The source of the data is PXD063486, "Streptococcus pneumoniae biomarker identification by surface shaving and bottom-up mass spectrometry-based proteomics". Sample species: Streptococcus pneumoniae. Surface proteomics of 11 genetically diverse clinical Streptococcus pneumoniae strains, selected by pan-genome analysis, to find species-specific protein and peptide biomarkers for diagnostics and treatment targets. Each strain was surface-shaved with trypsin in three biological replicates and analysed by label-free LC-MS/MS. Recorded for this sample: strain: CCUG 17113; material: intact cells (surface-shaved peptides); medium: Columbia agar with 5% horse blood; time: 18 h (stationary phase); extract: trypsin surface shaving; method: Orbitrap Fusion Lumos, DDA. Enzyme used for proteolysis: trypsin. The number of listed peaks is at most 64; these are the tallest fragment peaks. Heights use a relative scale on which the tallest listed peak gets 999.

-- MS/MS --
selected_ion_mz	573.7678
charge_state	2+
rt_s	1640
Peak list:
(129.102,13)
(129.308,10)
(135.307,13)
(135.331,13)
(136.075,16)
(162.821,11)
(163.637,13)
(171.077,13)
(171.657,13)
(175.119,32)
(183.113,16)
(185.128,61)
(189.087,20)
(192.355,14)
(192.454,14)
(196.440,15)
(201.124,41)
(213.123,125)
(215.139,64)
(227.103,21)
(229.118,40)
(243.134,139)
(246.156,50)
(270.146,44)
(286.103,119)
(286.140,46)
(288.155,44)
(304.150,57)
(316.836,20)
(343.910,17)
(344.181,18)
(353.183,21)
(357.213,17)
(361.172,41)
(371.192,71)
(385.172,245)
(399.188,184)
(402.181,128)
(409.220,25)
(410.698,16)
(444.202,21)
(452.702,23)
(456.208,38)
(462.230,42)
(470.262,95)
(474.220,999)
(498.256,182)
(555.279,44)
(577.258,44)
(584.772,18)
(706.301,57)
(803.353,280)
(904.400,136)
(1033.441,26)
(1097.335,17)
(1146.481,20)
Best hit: IETPEDSEAR
Confidence: near certain
Modified residues: none | Chemical formula: C46H75N13O21 | Calculated mass: 1145.5200 Da | Precursor error: +0.9 ppm | Matched intensity: 27% | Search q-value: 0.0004 | Precursor neutral mass: 1145.521 Da
Annotation:
175.119,y1
215.139,a2
243.134,b2
246.156,y2
344.181,b3
402.181,y7++
452.702,y8++
462.230,y4
577.258,y5
706.301,y6
803.353,y7
904.400,y8
1033.441,y9